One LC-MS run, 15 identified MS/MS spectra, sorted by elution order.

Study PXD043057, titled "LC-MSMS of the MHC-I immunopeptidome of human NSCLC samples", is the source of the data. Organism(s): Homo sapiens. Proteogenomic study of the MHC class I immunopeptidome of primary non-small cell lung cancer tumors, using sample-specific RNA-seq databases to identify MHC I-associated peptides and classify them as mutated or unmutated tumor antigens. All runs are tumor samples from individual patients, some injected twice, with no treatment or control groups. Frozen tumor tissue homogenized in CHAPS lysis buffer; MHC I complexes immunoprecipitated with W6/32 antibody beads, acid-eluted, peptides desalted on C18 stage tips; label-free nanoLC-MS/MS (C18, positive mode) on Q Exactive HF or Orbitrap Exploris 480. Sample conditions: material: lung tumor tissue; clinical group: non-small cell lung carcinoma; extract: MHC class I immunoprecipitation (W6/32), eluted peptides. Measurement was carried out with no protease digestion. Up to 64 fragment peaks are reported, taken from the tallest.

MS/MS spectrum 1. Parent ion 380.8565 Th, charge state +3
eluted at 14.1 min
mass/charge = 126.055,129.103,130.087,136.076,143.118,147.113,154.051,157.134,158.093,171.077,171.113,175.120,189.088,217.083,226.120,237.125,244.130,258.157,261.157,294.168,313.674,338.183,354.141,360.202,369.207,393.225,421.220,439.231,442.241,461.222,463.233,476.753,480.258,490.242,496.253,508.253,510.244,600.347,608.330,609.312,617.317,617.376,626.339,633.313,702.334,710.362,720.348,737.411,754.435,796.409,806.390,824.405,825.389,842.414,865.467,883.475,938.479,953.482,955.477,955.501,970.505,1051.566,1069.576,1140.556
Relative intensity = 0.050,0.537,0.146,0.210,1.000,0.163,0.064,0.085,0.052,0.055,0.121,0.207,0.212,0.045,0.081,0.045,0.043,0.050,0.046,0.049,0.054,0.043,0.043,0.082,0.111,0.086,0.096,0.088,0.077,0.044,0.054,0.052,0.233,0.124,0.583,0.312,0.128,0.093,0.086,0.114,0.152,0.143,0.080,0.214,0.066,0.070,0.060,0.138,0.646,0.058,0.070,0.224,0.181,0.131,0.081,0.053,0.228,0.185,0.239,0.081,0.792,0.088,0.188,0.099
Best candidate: RTYSHGTYR, probability 99%
Monoisotopic mass: 1139.5472 Da; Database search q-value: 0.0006; Residues whose order the peaks leave open: R1-T2
Identified fragments:
Y immonium	136.076
y1-NH3	158.093
y1	175.120
b2	258.157
y2	338.183
a3	393.225
b3	421.220
y3	439.231
a4	480.258
b4-H2O	490.242
y4	496.253
b4	508.253
y5	633.313
b6	702.334
y6	720.348
parent	1140.556
Probably mixed in: AVSEHRLSNK, 3+, precursor 380.88. Ions: y1 147.113, b2 171.113, y2 261.157, y5 617.376, y6 754.435, y7 883.475, y8 970.505, y9 1069.576

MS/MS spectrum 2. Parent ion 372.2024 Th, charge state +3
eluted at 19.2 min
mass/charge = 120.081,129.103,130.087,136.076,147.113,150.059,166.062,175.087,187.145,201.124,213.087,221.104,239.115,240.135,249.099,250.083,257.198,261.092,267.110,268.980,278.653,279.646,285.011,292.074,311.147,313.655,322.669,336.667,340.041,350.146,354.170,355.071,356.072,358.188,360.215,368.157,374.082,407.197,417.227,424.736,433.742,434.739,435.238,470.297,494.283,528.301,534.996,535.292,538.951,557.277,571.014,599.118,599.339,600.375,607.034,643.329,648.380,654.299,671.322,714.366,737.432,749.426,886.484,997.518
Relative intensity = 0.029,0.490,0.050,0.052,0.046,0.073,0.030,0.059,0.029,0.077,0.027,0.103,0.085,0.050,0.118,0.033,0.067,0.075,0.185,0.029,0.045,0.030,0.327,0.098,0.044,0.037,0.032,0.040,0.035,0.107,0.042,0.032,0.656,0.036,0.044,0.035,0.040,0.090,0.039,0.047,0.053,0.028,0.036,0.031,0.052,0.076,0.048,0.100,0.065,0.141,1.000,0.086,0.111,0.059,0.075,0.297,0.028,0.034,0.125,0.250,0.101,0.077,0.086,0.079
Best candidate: VEHTIKKEM, probability 90%
Monoisotopic mass: 1113.5852 Da; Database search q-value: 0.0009; Residues whose order the peaks leave open: V1-E2, K7-E8
Identified fragments:
y1	150.059
a2	201.124
y2-H2O	261.092
y3	407.197
y7-H2O^2	434.739
y4	535.292
y5	648.380
y6	749.426
y7	886.484
y8-H2O	997.518

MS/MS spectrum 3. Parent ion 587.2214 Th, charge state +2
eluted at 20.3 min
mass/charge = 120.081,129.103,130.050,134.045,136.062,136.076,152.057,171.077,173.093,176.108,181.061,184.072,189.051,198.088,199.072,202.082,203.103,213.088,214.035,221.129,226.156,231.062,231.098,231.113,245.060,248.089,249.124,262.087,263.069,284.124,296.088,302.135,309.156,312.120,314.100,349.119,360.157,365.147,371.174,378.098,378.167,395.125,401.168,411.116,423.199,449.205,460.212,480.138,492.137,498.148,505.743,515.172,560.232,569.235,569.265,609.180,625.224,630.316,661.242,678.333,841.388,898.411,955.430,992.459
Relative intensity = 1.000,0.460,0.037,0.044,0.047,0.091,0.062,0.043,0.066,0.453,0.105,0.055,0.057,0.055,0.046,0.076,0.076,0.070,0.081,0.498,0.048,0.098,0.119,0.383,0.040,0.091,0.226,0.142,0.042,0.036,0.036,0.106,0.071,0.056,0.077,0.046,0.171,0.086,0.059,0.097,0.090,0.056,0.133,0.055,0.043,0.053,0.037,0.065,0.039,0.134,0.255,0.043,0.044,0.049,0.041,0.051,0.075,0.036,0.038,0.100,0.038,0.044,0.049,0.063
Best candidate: FTEAESNM(ox)ND, probability 99%
Monoisotopic mass: 1172.4292 Da; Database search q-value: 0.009; Residues whose order the peaks leave open: F1-T2, E5-N7
Identified fragments:
F immonium	120.081
y1	134.045
int. SN-H2O	184.072
int. SN	202.082
int. TE-CO	203.103
int. TE-H2O	213.088
a2	221.129
y2-NH3	231.062
int. TE	231.098
b2-H2O	231.113
y2	248.089
b2	249.124
int. NM(ox)	262.087
int. TEA-H2O	284.124
int. TEA	302.135
int. SNM(ox)	349.119
b3-H2O	360.157
y3-NH3	378.098
b3	378.167
y3	395.125
b4	449.205
y4-NH3	492.137
b5-H2O	560.232
y6-CH4SO	661.242

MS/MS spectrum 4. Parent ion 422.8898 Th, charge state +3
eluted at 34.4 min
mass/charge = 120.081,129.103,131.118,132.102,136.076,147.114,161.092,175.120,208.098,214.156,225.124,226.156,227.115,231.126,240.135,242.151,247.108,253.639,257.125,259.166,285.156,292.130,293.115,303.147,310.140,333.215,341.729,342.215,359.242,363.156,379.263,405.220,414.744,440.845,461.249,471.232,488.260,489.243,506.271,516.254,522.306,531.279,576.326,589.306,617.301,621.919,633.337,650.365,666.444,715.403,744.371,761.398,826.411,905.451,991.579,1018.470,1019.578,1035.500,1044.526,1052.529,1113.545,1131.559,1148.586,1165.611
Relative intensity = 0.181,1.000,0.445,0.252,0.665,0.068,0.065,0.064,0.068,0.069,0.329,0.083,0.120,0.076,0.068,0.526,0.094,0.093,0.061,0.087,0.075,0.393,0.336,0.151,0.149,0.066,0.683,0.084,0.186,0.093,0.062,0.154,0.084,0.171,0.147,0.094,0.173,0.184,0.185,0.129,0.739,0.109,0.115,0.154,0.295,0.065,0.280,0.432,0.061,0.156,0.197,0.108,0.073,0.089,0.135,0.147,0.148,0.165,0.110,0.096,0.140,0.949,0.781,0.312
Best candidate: TSRGSQQYRAL, probability 99%
Monoisotopic mass: 1265.6476 Da; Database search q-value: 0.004; Residues whose order the peaks leave open: S2-S5, R9-A10
Identified fragments:
y1	132.102
Y immonium	136.076
a2	161.092
y3-NH3	342.215
y3	359.242
a5	461.249
b5-H2O	471.232
b5	489.243
y4	522.306
y9-NH3^2	531.279
a6	589.306
b6	617.301
y5-NH3	633.337
y5	650.365
y6-NH3	761.398
y8-NH3	905.451
y10-NH3	1148.586
y10	1165.611

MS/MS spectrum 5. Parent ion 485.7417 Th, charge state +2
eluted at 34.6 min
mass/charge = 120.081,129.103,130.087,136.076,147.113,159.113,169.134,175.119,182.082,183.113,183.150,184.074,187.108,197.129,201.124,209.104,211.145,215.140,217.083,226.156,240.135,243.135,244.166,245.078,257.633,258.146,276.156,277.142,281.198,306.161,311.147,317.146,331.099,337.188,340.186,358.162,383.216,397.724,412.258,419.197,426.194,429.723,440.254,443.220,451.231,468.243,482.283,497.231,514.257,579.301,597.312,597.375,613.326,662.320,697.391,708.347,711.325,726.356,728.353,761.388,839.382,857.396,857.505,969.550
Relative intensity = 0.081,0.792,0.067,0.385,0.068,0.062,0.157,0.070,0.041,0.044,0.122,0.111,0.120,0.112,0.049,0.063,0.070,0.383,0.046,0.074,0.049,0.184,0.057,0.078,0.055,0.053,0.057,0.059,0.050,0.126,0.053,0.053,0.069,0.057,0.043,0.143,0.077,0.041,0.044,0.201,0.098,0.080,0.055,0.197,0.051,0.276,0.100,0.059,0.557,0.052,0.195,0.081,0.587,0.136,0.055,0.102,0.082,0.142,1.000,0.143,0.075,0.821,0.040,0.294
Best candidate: IEDVAHRM, probability 99%
Monoisotopic mass: 969.4702 Da; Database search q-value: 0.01; Residues whose order the peaks leave open: R7-M8
Identified fragments:
int. AH	209.104
a2	215.140
int. ED-CO	217.083
b2	243.135
int. ED	245.078
y4^2	257.633
y2	306.161
b3	358.162
y3-NH3	426.194
y3	443.220
y4-NH3	497.231
y4	514.257
y5	613.326
y6-NH3	711.325
y6	728.353
y7-H2O	839.382
y7	857.396

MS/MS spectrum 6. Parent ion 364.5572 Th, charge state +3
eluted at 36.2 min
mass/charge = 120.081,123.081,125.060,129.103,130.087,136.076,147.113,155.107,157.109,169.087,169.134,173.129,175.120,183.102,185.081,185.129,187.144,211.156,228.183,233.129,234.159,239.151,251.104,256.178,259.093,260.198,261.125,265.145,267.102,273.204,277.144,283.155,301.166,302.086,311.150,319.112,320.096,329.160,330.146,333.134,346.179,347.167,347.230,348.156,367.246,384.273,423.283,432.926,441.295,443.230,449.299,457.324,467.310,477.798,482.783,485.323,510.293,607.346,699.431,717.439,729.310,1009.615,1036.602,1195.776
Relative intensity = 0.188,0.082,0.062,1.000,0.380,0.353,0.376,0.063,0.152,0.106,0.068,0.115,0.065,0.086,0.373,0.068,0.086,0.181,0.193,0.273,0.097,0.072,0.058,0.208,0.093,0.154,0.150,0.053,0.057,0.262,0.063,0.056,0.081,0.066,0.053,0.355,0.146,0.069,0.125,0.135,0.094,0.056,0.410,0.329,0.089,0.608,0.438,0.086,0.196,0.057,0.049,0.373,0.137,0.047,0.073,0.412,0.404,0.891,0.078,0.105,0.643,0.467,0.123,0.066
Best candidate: RVKTPYSLK, probability 99%
Monoisotopic mass: 1090.6499 Da; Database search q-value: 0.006; Residues whose order the peaks leave open: R1-V2
Identified fragments:
y1-H2O	129.103
y1-NH3	130.087
Y immonium	136.076
y1	147.113
a2	228.183
b4-H2O^2	234.159
b2-NH3	239.151
b2	256.178
y2	260.198
int. PYS-H2O	330.146
y3	347.230
int. PYS	348.156
b3-NH3	367.246
b3	384.273
a4	457.324
b4-H2O	467.310
b4	485.323
y4	510.293
y5	607.346

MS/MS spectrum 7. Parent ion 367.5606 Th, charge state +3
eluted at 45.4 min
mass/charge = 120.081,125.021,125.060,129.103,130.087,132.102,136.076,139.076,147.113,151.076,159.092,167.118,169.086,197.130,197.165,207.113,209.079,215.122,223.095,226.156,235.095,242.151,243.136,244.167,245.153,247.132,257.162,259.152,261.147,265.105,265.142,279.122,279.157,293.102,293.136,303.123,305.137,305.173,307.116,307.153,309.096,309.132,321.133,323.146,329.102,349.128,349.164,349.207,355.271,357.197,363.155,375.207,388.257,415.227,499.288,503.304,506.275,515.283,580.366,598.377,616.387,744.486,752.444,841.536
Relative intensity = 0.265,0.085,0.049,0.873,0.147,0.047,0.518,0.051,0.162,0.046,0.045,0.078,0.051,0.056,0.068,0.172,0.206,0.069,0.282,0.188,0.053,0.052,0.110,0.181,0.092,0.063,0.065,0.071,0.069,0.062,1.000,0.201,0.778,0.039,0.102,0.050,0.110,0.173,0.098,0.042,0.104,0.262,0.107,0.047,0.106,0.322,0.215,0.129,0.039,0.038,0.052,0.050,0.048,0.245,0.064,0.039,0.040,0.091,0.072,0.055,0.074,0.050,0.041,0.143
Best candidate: KMPKIKMPK, probability 90%
Monoisotopic mass: 1099.6610 Da; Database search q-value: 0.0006; Residues whose order the peaks leave open: K1-M2
Identified fragments:
y1-H2O	129.103
y1-NH3	130.087
y1	147.113
y2-H2O	226.156
y2	244.167
b3	357.197
y3	375.207
y4	503.304
b5-H2O	580.366
b5	598.377
y5	616.387
y6	744.486
y7	841.536

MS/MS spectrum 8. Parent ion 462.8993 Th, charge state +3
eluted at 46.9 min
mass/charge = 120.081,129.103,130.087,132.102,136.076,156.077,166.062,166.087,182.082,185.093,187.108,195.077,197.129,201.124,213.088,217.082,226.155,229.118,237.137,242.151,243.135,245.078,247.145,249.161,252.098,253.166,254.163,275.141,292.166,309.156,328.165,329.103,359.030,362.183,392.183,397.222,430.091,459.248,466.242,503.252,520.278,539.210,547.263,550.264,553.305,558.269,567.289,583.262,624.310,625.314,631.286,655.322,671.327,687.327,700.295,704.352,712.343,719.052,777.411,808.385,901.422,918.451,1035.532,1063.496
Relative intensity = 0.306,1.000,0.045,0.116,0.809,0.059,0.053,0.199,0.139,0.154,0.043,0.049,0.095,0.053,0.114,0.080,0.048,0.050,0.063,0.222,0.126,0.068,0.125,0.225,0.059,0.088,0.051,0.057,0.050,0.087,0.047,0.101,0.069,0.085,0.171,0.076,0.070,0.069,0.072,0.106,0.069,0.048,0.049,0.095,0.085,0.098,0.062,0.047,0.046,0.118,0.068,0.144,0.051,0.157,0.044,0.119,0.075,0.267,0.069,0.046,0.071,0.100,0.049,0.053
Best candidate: KYLDVHSM(ox)HQL, probability 99%
Monoisotopic mass: 1385.6762 Da; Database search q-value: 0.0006; Residues whose order the peaks leave open: K1-Y2, L3-D4, V5-H6, S7-M8, H9-Q10
Identified fragments:
y1	132.102
Y immonium	136.076
y2-H2O	242.151
y2-NH3	243.135
b2-NH3	275.141
b2	292.166
y3	397.222
b4-NH3	503.252
b4	520.278
y5-CH4SO	567.289
y5	631.286
y6-CH4SO	704.352
y8-CH4SO	918.451

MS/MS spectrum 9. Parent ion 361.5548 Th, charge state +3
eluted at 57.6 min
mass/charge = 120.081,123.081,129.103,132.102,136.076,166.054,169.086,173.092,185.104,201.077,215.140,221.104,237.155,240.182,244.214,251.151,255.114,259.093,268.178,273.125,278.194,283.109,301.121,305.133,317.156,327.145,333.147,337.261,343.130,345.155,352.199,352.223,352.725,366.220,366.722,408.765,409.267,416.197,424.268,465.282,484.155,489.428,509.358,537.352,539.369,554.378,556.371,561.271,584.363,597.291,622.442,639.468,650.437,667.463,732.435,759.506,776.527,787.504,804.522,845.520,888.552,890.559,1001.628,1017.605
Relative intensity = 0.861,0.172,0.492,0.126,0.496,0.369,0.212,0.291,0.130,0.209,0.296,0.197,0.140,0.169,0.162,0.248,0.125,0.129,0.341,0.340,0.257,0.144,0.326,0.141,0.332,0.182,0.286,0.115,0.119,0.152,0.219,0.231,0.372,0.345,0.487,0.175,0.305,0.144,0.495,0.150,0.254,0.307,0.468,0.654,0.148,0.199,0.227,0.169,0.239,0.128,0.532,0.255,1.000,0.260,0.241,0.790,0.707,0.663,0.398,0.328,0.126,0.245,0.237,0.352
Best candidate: KRVGLIHM(ox)L, probability 99%
Monoisotopic mass: 1081.6430 Da; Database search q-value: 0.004; Residues whose order the peaks leave open: K1-L5
Identified fragments:
y1	132.102
y2-CH4SO	215.140
b2-NH3	268.178
y3-CH4SO	352.199
y3	416.197
b4-NH3	424.268
y4-CH4SO	465.282
b5-NH3	537.352
b5	554.378
a6	639.468
b6-NH3	650.437
b6	667.463
a7	776.527
b7	804.522
y8-CH4SO	890.559

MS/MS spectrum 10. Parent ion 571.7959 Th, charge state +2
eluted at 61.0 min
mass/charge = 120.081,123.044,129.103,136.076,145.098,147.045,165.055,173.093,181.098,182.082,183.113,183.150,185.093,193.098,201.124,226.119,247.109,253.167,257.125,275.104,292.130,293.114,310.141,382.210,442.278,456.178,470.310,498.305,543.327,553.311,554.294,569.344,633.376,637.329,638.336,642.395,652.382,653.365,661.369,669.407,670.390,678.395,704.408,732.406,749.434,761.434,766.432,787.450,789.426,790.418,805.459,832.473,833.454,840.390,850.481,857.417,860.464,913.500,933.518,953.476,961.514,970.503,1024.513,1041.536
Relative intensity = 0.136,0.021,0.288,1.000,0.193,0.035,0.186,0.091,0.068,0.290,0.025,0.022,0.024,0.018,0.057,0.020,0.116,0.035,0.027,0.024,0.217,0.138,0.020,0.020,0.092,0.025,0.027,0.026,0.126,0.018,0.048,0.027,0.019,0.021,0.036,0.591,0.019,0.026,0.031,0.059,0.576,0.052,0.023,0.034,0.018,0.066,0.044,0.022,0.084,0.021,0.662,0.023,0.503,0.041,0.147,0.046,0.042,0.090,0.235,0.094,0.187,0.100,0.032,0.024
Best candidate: TAIREVYQY, probability 99%
Monoisotopic mass: 1141.5768 Da; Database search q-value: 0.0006; Residues whose order the peaks leave open: E5-V6
Identified fragments:
Y immonium	136.076
a2	145.098
b2	173.093
y1	182.082
y2-H2O	292.130
y2-NH3	293.114
y2	310.141
b4	442.278
y3-NH3	456.178
int. IREV	498.305
b5-H2O	553.311
b5-NH3	554.294
a6	642.395
b6-H2O	652.382
b6-NH3	653.365
b6	670.390
a7	805.459
b7	833.454
y6-NH3	840.390
y6	857.417
a8	933.518
y7-NH3	953.476
b8	961.514
y7	970.503
y8-NH3	1024.513
y8	1041.536

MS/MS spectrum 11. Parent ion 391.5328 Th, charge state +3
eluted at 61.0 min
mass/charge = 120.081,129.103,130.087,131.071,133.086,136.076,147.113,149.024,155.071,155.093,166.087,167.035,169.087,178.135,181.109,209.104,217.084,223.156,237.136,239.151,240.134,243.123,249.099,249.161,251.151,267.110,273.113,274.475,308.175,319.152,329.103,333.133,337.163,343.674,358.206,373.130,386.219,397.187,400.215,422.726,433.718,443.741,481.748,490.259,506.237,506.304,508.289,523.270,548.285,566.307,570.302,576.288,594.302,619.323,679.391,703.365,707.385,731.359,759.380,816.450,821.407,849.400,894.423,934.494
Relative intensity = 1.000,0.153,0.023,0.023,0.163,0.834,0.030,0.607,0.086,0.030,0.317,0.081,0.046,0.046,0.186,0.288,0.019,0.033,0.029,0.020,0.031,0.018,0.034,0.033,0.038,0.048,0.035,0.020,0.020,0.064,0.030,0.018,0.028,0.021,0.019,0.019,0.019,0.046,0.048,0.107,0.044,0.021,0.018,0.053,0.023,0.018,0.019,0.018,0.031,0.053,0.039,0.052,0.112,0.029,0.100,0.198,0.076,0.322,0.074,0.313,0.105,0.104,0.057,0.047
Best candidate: HAQKEHLYF, probability 99%
Monoisotopic mass: 1171.5774 Da; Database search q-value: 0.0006; Residues whose order the peaks leave open: H1-A2, K4-E5
Identified fragments:
F immonium	120.081
Y immonium	136.076
y1	166.087
b3^2	169.087
a2	181.109
b2	209.104
int. HL-CO	223.156
int. EH-H2O	249.099
int. HL	251.151
int. EH	267.110
b3-H2O	319.152
b3	337.163
b7^2	422.726
int. KEHL	508.289
a5	566.307
b5-H2O	576.288
b5	594.302
a6	703.365
b6	731.359

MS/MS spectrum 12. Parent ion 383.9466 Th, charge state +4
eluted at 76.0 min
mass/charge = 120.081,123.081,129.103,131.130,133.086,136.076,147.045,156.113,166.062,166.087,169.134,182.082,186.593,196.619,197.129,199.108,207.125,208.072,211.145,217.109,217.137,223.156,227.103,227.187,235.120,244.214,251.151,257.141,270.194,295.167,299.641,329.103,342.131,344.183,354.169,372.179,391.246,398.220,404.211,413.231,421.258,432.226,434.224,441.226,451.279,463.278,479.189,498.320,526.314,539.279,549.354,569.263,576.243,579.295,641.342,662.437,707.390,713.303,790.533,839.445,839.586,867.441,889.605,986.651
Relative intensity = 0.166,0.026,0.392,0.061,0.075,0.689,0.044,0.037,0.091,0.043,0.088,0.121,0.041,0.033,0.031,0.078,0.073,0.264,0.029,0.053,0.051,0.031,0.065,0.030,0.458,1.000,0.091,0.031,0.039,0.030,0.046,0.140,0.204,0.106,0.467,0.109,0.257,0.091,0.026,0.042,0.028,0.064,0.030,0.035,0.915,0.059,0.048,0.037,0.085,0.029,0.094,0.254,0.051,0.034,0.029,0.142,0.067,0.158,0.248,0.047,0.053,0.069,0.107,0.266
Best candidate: HPHPEDIKFHLY, probability 99%
Monoisotopic mass: 1531.7572 Da; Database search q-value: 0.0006; Residues whose order the peaks leave open: H1-P2, P4-E5
Identified fragments:
F immonium	120.081
Y immonium	136.076
y1	182.082
b3^2	186.593
a2	207.125
b2-H2O	217.109
b2	235.120
y2	295.167
b5^2	299.641
int. PED	342.131
a3	344.183
b3-H2O	354.169
b3	372.179
int. FHL	398.220
int. KFH	413.231
y3	432.226
int. HPED	479.189
int. IKFH	526.314
int. PHPED	576.243
y4	579.295
y5	707.390
b6	713.303

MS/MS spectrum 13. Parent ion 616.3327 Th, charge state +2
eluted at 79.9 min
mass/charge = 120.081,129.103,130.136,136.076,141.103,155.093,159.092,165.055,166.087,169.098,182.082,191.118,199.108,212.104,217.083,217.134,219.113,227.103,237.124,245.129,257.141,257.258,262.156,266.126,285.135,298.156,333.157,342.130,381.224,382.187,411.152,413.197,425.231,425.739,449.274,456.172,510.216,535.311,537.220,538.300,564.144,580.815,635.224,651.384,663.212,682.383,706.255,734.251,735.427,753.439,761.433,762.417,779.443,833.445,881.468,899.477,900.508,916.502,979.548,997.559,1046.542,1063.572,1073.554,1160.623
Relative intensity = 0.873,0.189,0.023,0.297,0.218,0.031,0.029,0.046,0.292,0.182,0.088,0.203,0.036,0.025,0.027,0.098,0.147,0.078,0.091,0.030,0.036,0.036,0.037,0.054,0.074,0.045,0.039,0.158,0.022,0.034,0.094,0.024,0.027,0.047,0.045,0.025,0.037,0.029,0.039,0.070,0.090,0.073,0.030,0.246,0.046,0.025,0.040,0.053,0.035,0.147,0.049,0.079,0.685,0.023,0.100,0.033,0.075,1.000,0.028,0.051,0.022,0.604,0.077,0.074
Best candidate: APFHQLRISY, probability 99%
Monoisotopic mass: 1230.6509 Da; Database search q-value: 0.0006; Residues whose order the peaks leave open: I8-S9
Identified fragments:
F immonium	120.081
Y immonium	136.076
a2	141.103
b2	169.098
y1	182.082
int. PF-CO	217.134
int. PF	245.129
int. FH-CO	257.141
int. HQ	266.126
int. FH	285.135
b3-H2O	298.156
y6-H2O^2	381.224
int. PFH	382.187
int. FHQ	413.197
b7^2	425.739
int. HQLR	535.311
y4	538.300
y9^2	580.815
y5	651.384
y6-H2O	761.433
y6-NH3	762.417
y6	779.443
b7-NH3	833.445
y7-NH3	899.477
y7	916.502
y8-NH3	1046.542
y8	1063.572
y9	1160.623

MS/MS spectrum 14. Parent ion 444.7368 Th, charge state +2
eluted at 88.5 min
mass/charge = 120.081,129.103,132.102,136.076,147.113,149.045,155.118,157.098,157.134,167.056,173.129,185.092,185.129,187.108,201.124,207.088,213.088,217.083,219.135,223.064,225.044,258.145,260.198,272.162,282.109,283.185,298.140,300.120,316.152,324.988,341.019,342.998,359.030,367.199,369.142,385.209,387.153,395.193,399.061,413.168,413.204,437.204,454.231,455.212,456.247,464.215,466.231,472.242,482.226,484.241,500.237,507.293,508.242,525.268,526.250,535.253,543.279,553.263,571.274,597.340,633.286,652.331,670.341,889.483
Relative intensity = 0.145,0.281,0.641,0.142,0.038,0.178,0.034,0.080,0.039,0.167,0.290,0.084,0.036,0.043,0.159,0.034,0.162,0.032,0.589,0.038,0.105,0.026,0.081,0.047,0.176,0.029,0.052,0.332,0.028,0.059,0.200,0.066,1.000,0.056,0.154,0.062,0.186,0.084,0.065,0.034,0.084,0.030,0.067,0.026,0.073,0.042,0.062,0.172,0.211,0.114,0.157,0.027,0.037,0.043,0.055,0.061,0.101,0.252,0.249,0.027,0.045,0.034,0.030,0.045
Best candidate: SPDSLAVSL, probability 99%
Monoisotopic mass: 887.4600 Da; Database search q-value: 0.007; Residues whose order the peaks leave open: S1-P2
Identified fragments:
y1	132.102
a2	157.098
int. LA-CO	157.134
b2	185.092
int. LA	185.129
int. VS	187.108
y2-H2O	201.124
int. PD	213.088
y2	219.135
int. AVS	258.145
int. SLA	272.162
b3-H2O	282.109
int. DSL-H2O	298.140
b3	300.120
int. DSL	316.152
b4-H2O	369.142
b4	387.153
int. PDSL	413.204
a5	472.242
b5-H2O	482.226
int. PDSLA	484.241
b5	500.237
a6	543.279
b6-H2O	553.263
b6	571.274
b7-H2O	652.331
b7	670.341

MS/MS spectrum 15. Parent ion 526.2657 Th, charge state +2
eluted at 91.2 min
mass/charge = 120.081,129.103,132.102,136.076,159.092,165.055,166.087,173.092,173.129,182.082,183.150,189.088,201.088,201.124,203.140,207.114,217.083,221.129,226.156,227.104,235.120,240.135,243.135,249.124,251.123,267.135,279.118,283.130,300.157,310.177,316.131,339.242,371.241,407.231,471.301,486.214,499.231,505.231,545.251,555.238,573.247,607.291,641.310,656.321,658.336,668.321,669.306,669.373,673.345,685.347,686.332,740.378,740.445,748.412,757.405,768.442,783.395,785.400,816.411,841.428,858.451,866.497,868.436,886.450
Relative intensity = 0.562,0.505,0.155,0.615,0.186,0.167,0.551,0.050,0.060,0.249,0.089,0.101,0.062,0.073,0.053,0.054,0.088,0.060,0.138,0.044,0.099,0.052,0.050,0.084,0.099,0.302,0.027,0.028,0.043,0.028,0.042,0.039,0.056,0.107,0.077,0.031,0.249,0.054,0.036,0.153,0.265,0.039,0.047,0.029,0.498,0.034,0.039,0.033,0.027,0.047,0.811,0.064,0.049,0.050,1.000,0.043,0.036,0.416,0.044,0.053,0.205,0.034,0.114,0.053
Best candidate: RPCESLVTF, probability 99%
Monoisotopic mass: 1050.5168 Da; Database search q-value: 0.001; Residues whose order the peaks leave open: R1-E4
Identified fragments:
F immonium	120.081
y1	166.087
y2-H2O	249.124
y2	267.135
b4	486.214
a5	545.251
b5-H2O	555.238
b5	573.247
a6	658.336
b6-H2O	668.321
b6-NH3	669.306
b6	686.332
a7	757.405
b7	785.400
a8	858.451
b8-H2O	868.436
b8	886.450